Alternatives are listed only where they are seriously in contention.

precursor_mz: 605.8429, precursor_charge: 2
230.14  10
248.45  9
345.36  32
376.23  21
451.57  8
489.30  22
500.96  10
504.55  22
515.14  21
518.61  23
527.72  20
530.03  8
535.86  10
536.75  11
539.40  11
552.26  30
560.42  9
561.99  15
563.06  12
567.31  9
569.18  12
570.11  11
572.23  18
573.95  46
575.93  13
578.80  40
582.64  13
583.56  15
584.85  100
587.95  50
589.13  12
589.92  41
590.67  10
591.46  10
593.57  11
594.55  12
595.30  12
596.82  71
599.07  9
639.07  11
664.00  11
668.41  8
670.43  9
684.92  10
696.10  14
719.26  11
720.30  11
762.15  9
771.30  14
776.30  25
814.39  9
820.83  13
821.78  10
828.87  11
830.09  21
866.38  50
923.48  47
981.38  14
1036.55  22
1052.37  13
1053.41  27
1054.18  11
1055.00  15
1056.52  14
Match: (tmt)-DK(ac)GFGFIR, 0.99
Modifications: a TMT 6/10/11-plex tag on the N-terminus and acetylation on K2; Molecular formula: C54[13C]4H88N13[15N]O14; Calculated monoisotopic mass: 1209.6709 Da; Bond coverage: 7 of 7; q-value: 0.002; From protein: Non-POU domain-containing octamer-binding protein (NONO, Q15233); Species: Homo sapiens; Precursor neutral mass: 1209.671 Da
Marked peaks: 345.36 b1 | 515.14 b2 | 572.23 b3 | 596.82 prec-H2O^2 | 719.26 b4 | 776.30 b5 | 866.38 y7 | 923.48 b6 | 1036.55 b7

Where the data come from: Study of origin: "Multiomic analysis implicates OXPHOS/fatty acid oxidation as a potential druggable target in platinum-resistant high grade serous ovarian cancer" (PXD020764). Organism(s): Homo sapiens. Sample details: material: cells; health: high grade serous ovarian cancer; extract: acetyl-lysine peptide enrichment (acetylome); multiplexed conditions: cell line pairs (platinum-sensitive and resistant), carboplatin 8 h, 24 h or vehicle, plus bridge channel. The digest was prepared with trypsin. Measured on Orbitrap Fusion (CID). Fragment m/z values are accurate only to about 0.5.